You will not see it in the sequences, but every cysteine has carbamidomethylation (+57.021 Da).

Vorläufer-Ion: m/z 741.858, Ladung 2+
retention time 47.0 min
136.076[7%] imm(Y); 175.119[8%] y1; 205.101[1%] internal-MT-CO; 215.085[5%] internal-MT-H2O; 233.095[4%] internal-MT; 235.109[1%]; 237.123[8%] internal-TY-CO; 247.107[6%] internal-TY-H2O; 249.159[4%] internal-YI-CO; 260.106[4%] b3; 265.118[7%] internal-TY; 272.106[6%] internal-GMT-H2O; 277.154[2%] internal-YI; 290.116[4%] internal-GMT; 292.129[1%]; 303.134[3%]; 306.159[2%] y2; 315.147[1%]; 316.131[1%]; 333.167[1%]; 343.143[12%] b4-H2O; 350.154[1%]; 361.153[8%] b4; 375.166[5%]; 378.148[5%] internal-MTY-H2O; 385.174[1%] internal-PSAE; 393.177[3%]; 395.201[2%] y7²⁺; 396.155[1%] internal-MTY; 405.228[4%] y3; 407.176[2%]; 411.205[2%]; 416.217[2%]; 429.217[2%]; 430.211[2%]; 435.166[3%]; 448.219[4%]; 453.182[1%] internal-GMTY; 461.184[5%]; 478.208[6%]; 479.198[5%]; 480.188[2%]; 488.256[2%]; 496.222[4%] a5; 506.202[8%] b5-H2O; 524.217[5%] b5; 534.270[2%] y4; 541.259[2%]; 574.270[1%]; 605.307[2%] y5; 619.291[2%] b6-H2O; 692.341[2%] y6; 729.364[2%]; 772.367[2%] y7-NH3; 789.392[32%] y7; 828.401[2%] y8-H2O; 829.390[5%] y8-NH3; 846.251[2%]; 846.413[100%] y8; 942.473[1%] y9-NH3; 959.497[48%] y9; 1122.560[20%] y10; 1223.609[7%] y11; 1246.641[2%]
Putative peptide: AGMTYIGPSAEVMR
Est. probability: 99%
Also possible: none
Modifications: none
Elemental formula: C63H103N17O20S2
Backbone bonds with an ion: 11 of 13
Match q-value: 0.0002

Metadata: Sample conditions: organism: Metallosphaera javensis; material: whole cells; treatment: none (host monoculture). Digest: trypsin. Instrument: Orbitrap Exploris 480, HCD.